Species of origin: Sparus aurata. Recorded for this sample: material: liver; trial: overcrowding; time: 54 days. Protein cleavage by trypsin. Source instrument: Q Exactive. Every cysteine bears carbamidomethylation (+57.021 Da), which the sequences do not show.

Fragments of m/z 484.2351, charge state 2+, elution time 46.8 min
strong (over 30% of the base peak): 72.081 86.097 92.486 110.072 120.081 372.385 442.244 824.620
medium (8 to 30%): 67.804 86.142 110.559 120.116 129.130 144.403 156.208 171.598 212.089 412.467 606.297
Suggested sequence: VFDYNGPR, 0.60
Peak labels: 72.08 (V immonium) | 120.08 (F immonium) | 606.30 (y5+)